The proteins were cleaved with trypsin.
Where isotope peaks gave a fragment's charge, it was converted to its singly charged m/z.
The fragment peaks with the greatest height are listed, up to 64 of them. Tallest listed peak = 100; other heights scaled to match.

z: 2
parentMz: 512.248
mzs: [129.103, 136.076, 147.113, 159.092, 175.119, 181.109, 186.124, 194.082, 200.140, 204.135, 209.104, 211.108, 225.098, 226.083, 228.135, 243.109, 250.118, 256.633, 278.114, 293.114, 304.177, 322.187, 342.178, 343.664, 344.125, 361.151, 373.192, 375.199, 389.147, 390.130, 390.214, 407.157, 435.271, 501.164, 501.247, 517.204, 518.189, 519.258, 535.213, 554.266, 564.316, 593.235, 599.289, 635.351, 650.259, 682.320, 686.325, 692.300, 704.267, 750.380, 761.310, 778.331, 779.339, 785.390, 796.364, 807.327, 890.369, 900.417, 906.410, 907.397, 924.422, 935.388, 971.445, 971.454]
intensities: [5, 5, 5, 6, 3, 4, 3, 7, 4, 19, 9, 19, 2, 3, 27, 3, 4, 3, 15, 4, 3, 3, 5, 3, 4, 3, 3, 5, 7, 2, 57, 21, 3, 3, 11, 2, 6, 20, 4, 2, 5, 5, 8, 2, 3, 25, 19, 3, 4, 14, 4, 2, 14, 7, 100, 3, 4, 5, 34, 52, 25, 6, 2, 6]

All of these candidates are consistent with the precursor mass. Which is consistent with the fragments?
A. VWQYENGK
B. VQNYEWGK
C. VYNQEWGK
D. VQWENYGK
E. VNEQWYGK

VQNYEWGK (B).

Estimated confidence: 99%
What each peak is: {"129.103": "y1-H2O+", "136.076": "immonium Y", "147.113": "y1+", "159.092": "immonium W", "186.124": "y2-H2O+", "200.140": "a2+", "204.135": "y2+", "211.108": "b2-NH3+", "228.135": "b2+", "243.109": "int QN", "250.118": "int NY-CO", "278.114": "int NY", "293.114": "int YE", "342.178": "b3+", "373.192": "y3-NH3+", "389.147": "int NYE-H2O", "390.214": "y3+", "407.157": "int NYE", "501.247": "y4-H2O+", "519.258": "y4+", "535.213": "int QNYE", "593.235": "int NYEW", "682.320": "y5+", "779.339": "y6-NH3+", "796.364": "y6+", "906.410": "y7-H2O+", "907.397": "y7-NH3+", "924.422": "y7+"}